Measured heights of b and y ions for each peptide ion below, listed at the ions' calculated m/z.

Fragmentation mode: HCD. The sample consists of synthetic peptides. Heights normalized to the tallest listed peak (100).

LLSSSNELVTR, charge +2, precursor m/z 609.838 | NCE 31
175.119 3 y1+
227.175 23 b2+
276.167 6 y2+
314.207 4 b3+
375.235 6 y3+
488.319 8 y4+
617.362 4 y5+
731.405 7 y6+
818.437 13 y7+
905.469 19 y8+
992.501 100 y9+
1105.585 7 y10+

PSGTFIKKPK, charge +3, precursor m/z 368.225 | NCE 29
147.113 23 y1+
185.092 12 b2+
242.114 8 b3+
244.166 100 y2+
343.161 24 b4+
372.261 40 y3+
380.758 10 y6++
431.281 27 y7++
459.792 10 y8++
490.230 31 b5+
500.355 47 y4+
503.308 88 y9++
613.440 40 y5+
760.508 27 y6+

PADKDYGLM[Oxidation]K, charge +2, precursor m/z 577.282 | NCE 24
147.113 41 y1+
169.097 54 b2+
284.124 62 b3+
294.148 36 y2+
407.232 6 y3+
412.219 36 b4+
430.711 6 b8++
435.723 7 y7++
464.254 27 y4+
493.237 60 y8++
504.229 36 b9++
527.246 85 b5+
528.755 83 y9++
627.317 100 y5+
690.309 19 b6+
742.344 62 y6+
747.331 5 b7+
860.415 39 b8+
870.439 34 y7+
985.466 82 y8+
1007.450 31 b9+
1056.503 38 y9+

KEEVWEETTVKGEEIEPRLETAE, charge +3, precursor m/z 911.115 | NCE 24
148.060 29 y1+
219.098 14 y2+
258.145 14 b2+
387.187 14 b3+
486.256 36 b4+
672.335 14 b5+
686.833 7 y12++
708.854 21 b12++
750.881 71 y13++
773.375 57 b13++
801.378 29 b6+
815.426 100 y7+
837.896 50 b14++
850.939 14 y15++
894.439 14 b15++
901.463 36 y16++
930.420 14 b7+
944.468 43 y8+
958.960 50 b16++
965.984 21 y17++
1030.505 36 y18++
1057.552 21 y9+
1123.545 71 y19++
1132.516 14 b9+
1173.079 29 y20++
1186.595 21 y10+
1231.584 36 b10+
1237.600 29 y21++
1302.122 36 y22++
1315.638 14 y11+
1359.679 14 b11+
1372.659 36 y12+

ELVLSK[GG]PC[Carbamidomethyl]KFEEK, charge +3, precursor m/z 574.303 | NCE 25
147.113 2 y1+
243.134 14 b2+
276.155 5 y2+
342.202 4 b3+
469.226 8 y7++
552.266 1 y4+
590.295 13 y8++
633.811 79 y9++
680.361 1 y5+
690.353 100 y10++
739.887 68 y11++
796.429 3 y12++
937.445 13 y7+

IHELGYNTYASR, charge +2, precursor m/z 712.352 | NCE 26
175.119 2 y1+
251.150 80 b2+
262.151 3 y2+
333.188 3 y3+
380.193 59 b3+
493.277 15 b4+
496.251 3 y4+
550.298 6 b5+
597.299 3 y5+
655.810 100 y11++
711.342 11 y6+
713.362 5 b6+
827.405 2 b7+
874.405 11 y7+
928.452 1 b8+
931.427 46 y8+
1044.511 49 y9+
1091.516 1 b9+
1162.553 1 b10+
1173.553 94 y10+